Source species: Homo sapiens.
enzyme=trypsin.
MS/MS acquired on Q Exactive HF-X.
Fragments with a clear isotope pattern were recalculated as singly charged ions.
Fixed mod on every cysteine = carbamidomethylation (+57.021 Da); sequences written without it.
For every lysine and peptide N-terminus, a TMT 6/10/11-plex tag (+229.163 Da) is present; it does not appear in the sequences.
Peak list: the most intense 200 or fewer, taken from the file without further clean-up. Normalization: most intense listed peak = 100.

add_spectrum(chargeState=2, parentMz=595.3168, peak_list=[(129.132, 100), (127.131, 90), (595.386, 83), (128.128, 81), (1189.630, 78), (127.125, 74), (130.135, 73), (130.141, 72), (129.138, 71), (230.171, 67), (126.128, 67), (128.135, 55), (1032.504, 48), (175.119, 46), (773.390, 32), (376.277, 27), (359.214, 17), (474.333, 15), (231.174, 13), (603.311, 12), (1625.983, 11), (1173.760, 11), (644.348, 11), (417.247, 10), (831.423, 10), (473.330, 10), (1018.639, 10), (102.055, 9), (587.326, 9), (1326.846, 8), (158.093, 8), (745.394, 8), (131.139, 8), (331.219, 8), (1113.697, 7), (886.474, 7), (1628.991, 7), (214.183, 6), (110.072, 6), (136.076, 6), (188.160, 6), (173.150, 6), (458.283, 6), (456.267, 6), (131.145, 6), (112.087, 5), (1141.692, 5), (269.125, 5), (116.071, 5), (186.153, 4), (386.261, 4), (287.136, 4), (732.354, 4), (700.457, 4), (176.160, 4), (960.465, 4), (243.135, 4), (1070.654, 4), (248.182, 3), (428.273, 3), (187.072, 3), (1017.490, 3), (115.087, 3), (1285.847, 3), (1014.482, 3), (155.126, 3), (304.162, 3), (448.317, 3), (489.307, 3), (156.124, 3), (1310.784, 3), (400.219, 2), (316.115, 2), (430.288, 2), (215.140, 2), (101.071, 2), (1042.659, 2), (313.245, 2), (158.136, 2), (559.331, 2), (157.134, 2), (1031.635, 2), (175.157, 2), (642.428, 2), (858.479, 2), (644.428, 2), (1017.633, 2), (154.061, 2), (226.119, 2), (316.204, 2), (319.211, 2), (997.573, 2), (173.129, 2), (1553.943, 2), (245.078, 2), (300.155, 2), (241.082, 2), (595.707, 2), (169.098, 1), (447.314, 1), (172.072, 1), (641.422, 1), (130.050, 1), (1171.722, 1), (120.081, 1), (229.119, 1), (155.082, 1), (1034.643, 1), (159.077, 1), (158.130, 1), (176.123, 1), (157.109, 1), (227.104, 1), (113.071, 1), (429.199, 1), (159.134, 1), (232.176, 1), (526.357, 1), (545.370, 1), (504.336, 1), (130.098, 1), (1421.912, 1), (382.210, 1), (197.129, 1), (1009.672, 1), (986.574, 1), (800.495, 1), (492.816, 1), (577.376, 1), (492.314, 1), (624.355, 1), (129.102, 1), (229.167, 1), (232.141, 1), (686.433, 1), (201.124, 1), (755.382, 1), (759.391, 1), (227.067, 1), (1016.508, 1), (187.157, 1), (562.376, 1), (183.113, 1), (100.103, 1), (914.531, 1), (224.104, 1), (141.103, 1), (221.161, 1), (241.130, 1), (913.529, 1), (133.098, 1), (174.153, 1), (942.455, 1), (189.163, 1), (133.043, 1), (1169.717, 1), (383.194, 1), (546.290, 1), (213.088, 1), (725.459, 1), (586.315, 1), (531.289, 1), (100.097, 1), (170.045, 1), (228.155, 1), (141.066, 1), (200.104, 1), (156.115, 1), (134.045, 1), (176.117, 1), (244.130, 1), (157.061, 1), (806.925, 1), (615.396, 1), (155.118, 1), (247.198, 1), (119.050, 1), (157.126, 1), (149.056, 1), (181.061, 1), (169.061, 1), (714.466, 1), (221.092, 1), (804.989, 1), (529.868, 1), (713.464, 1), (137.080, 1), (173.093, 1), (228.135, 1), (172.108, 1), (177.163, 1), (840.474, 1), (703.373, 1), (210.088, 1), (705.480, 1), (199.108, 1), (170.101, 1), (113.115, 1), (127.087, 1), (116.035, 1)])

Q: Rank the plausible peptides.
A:
1. EVEGELER: very strong

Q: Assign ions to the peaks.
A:
- E immonium, 102.06
- R-17 immonium, 112.09
- tag reporter, 126.13
- tag reporter, 127.13
- tag reporter, 127.13
- tag reporter, 128.13
- tag reporter, 128.14
- tag reporter, 129.13
- tag reporter, 129.14
- tag reporter, 130.14
- tag reporter, 130.14
- tag reporter, 131.14
- tag reporter, 131.15
- y1-18, 157.11
- y1-17, 158.09
- y1, 175.12
- y1 iso1, 176.12
- whole tag, 230.17
- whole tag iso1, 231.17
- whole tag iso2, 232.18
- y2-17, 287.14
- int. GEL, 300.16
- y2, 304.16
- int. EGE, 316.12
- a1, 331.22
- b1, 359.21
- y3-17, 400.22
- y3, 417.25
- int. EGEL, 429.20
- a2, 430.29
- b2, 458.28
- y4, 546.29
- a3, 559.33
- p-18^2+, 586.32
- b3, 587.33
- y5, 603.31
- b4, 644.35
- y6, 732.35
- a5, 745.39
- b5-18, 755.38
- b5, 773.39
- y7, 831.42
- a6, 858.48
- b6, 886.47
- p, 1189.63

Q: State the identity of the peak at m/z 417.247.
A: The peak at m/z 417.247 is assigned to y3, which represents the last 3 residues (LER), charge 1+.

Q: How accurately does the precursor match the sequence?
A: The error is +0.1 ppm, given a calculated m/z of 595.3167.

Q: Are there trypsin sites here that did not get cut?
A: Missed cleavages: none.

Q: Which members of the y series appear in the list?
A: y1, y2, y3, y4, y5, y6 and y7.